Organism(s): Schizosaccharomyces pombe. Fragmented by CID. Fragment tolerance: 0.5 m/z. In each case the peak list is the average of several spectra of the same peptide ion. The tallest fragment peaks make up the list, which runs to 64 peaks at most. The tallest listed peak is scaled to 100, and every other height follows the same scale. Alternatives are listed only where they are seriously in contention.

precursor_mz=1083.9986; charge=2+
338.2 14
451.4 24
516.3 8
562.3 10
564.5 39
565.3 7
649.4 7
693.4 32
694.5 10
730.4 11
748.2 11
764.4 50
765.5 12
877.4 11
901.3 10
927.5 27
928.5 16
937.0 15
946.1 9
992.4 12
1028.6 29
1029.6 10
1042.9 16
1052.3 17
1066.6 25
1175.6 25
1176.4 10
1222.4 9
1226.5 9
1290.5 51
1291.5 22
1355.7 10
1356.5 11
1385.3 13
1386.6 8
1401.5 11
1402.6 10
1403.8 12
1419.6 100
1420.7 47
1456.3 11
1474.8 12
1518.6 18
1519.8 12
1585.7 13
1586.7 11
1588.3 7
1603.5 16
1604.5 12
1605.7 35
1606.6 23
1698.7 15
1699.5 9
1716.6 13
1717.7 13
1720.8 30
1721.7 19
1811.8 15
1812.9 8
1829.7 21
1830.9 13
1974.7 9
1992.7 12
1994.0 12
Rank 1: FEAVDSVEDM[+15.9949]TYAELLYR (confidence 99%)
Modified residues: oxidation on M10
Elemental formula: C96H143N21O34S
Calculated monoisotopic mass: 2165.9827 Da
Bond coverage: 15 of 17
Source protein: Fatty acid synthase subunit beta (fas1, Q9UUG0)
Residues the ladder does not order: F1-E2, A3-V4
Labelled peaks: 338.2 y_2 +YR, 451.4 y_3 +L, 564.5 y_4 +L, 693.4 y_5 +E, 764.4 y_6 +A, 927.5 y_7 +Y, 1028.6 y_8 +T, 1175.6 y_9 +M[+15.9949], 1290.5 y_10 +D, 1419.6 y_11 +E, 1518.6 y_12 +V, 1605.7 y_13 +S, 1720.8 y_14 +D, 946.1 y_16++ +AV, 562.3 b_5, 649.4 b_6 +S, 748.2 b_7 +V, 877.4 b_8 +E, 992.4 b_9 +D, 1403.8 b_12 +M[+15.9949]TY, 1474.8 b_13 +A, 1603.5 b_14 +E, 1716.6 b_15 +L, 1829.7 b_16 +L, 1992.7 b_17 +Y, 730.4 b_7-H2O, 1222.4 b_11-H2O, 1386.6 b_12-NH3, 1585.7 b_14-H2O, 1698.7 b_15-H2O, 1811.8 b_16-H2O, 694.5 y_5 13C, 765.5 y_6 13C, 928.5 y_7 13C, 1029.6 y_8 13C, 1176.4 y_9 13C, 1291.5 y_10 13C, 1420.7 y_11 13C, 1586.7 b_14-H2O 13C, 1604.5 b_14 13C, 1606.6 y_13 13C, 1699.5 b_15-H2O 13C, 1717.7 b_15 13C, 1721.7 y_14 13C, 1812.9 b_16-H2O 13C